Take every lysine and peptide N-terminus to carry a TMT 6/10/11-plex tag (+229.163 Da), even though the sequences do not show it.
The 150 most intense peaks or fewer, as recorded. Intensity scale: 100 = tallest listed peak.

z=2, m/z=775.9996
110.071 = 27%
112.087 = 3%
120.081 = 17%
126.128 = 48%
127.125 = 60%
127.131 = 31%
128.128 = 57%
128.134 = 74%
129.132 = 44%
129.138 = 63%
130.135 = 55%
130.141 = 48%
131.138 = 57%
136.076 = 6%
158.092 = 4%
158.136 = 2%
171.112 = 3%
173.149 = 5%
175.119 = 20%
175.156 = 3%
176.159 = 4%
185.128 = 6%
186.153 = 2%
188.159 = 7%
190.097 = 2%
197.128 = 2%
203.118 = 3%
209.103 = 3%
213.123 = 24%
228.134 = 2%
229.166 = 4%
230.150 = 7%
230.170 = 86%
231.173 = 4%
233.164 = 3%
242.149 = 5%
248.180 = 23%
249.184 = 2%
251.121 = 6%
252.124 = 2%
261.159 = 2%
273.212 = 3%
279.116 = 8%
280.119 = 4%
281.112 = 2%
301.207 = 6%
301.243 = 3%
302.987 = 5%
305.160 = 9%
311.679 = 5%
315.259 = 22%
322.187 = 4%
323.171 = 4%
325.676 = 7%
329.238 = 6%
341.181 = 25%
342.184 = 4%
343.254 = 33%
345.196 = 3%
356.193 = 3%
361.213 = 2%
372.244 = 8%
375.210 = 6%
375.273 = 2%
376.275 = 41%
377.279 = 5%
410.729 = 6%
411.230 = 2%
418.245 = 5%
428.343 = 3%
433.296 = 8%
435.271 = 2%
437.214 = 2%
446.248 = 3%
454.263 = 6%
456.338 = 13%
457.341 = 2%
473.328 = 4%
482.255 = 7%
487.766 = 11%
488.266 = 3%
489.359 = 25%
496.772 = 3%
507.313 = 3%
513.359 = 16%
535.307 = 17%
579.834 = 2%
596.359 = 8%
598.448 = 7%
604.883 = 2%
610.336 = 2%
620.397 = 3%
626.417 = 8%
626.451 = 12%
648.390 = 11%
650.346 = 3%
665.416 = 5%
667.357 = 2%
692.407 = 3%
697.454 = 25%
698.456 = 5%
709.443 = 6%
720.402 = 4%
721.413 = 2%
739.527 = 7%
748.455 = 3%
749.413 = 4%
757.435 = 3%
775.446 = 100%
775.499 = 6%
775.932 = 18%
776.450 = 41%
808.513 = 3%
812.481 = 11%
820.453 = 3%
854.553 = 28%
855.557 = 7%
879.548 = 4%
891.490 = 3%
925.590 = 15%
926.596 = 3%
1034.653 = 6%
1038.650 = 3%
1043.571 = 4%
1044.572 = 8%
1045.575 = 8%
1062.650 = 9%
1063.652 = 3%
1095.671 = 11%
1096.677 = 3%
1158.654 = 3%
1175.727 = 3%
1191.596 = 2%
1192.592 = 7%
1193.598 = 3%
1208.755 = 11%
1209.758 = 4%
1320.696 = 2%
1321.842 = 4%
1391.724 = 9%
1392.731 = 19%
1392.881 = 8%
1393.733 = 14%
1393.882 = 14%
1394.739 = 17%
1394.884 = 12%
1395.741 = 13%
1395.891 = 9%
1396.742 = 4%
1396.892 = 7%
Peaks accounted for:
376.275 → y1
489.359 → y2
626.417 → y3
697.454 → y4
812.481 → y5
1038.650 → y7
1095.671 → y8
1208.755 → y9
604.883 → y9++
343.254 → b1
456.338 → b2
513.359 → b3
739.527 → b5
854.553 → b6
925.590 → b7
1062.650 → b8
1175.727 → b9
315.259 → a1
428.343 → a2
1034.653 → a8
322.187 → internal AHL
437.214 → internal LDAH
110.071 → Imm-H
230.170 → tag ion
126.128 → tag reporter
127.125 → tag reporter
127.131 → tag reporter
128.128 → tag reporter
128.134 → tag reporter
129.132 → tag reporter
129.138 → tag reporter
130.135 → tag reporter
130.141 → tag reporter
131.138 → tag reporter
231.173 → tag ion iso1
377.279 → y1 iso1
457.341 → b2 iso1
698.456 → y4 iso1
855.557 → b6 iso1
926.596 → b7 iso1
1063.652 → b8 iso1
1096.677 → y8 iso1
1209.758 → y9 iso1
Ranking:
- ILGLLDAHLK: 99%
Mods: only the fixed ones; Formula: C67[13C]8H129N15[15N]2O17; Bond coverage: 8 of 9; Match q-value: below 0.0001; Observed mass: 1549.985 Da; Residues the ladder does not order: none

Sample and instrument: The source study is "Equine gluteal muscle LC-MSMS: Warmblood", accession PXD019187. In terms of species, the sample is from Equus caballus. The sample: strain: Warmblood; material: gluteus medius muscle; mixed groups: myofibrillar myopathy and control horses in one TMT10 set; extract: RIPA buffer protein extract, tryptic peptides. Proteolysis: trypsin. MS/MS acquired on Q Exactive HF.